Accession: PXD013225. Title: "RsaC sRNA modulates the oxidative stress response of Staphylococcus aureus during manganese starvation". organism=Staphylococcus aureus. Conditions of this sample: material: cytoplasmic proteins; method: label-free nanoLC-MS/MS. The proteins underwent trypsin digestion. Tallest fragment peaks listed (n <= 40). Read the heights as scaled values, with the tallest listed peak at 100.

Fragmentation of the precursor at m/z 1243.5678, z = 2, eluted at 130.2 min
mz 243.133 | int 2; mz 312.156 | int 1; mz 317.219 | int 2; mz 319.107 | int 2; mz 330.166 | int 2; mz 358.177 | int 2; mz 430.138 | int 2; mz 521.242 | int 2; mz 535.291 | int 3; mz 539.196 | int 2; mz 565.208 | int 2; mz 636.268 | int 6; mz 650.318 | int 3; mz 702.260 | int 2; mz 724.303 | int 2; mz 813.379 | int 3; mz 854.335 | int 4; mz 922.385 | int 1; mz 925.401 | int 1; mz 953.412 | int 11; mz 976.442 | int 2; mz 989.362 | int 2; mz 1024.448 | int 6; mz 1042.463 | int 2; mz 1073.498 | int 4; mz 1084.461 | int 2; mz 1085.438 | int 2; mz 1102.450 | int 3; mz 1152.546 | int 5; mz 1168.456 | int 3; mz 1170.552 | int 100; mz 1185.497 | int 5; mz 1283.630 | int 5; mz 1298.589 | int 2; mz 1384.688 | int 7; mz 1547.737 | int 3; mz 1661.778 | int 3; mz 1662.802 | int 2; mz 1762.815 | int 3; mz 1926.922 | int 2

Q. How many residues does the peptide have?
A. It has 21 residues.

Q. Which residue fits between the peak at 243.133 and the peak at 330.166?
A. The gap amounts to 87.033; the matching residue is serine (S) at residue mass 87.032.

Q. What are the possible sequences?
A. IESAC(+57.02)YTNYTIPPYYDSMVAK, probability 99%

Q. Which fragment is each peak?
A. 1170.552 y10 | 1384.688 y12 | 636.268 internal PPYYD | 1283.630 y11 | 1152.546 y10-H2O | 1185.497 b10-H2O | 1073.498 y9 | 1547.737 y13 | 1102.450 b9 | 535.291 y5 | 1661.778 y14 | 650.318 y6 | 813.379 y7 | 1762.815 y15 | 1298.589 b11-H2O | 521.242 internal PPYY | 1085.438 b9-NH3 | 319.107 internal SAC(+57.02) | 330.166 b3 | 976.442 y8 | 317.219 y3 | 243.133 b2 | 358.177 internal PPY | 724.303 b6 | 312.156 b3-H2O

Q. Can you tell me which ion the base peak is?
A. m/z 1170.552 is y10: the last 10 residues (PPYYDSMVAK), charge 1+.

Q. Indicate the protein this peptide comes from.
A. Biotin carboxylase (TMSFP482_14500, A0A5S9I4R7), residues 368 to 388; number of other genes with the same peptide: 5.

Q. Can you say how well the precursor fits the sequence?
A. The mass error is +1.2 ppm, as the calculated m/z is 1243.5664.

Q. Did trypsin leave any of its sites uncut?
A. Count: 0.